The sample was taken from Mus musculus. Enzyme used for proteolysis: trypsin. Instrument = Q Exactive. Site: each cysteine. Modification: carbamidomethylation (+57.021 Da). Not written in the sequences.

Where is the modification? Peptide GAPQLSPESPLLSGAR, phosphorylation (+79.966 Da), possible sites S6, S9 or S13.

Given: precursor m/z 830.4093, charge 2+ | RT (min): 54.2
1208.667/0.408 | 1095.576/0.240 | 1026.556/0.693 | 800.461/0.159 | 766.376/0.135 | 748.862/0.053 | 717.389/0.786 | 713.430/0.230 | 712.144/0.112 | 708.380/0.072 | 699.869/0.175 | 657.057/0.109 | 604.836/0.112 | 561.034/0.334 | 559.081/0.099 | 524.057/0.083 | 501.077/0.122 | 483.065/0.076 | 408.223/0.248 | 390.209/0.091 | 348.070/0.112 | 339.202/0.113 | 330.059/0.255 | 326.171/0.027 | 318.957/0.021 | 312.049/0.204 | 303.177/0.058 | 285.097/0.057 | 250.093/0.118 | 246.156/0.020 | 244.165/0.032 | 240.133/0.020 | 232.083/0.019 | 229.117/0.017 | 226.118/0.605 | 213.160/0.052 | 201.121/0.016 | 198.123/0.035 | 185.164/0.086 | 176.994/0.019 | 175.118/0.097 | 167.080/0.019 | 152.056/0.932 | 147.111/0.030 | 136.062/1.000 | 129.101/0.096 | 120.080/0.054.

The modification sits at S6, so the peptide is GAPQLS[Phospho]PESPLLSGAR. A modification at S6 accounts for y(8) at 800.461 and y(10) at 1026.556, whereas one at S9 does not. Fits S6, not S13: y(7) at 713.430, y(8) at 800.461 and y(10) at 1026.556.

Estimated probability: 99%
Explained peaks: 175.118 [y(1)], 246.156 [y(2)], 303.177 [y(3)], 390.209 [y(4)], 713.430 [y(7)], 800.461 [y(8)], 1026.556 [y(10)], 766.376 [y(14)^2], 226.118 [b(3)], 1095.576 [y(11)-H3PO4], 1208.667 [y(12)-H3PO4], 604.836 [y(12)-H3PO4^2], 717.389 [y(14)-H3PO4^2], 198.123 [a(3)], 201.121 [LS internal], 339.202 [PQL internal]